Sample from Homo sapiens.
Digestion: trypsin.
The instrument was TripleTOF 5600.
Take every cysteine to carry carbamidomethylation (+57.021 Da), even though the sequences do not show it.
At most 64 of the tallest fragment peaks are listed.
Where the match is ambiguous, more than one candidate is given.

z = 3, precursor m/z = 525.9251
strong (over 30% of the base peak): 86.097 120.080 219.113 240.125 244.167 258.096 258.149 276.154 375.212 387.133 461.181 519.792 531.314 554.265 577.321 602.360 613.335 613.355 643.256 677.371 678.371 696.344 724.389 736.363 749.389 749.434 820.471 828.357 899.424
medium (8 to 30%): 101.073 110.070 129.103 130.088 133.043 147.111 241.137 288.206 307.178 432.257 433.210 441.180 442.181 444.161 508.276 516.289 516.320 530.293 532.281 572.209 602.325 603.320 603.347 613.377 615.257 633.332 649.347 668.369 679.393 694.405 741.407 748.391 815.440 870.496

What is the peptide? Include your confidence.
(ac)-AAPCEGQAFAVGVEK, probability 90%

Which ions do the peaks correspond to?
y1 at 147.111; y2 at 276.154; y4 at 432.257; y5 at 531.314; y6 at 602.360; y7 at 749.434; y7++ at 375.212; y8 at 820.471; y13++ at 696.344; b4 at 442.181; y1-H2O at 129.103; y1-NH3 at 130.088; y2-H2O at 258.149; PCE internal at 387.133; PCEG internal at 444.161; PCEGQA internal at 643.256; Imm-F at 120.080; Imm-C(cam) at 133.043

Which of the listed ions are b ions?
b4.

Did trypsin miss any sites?
There are none.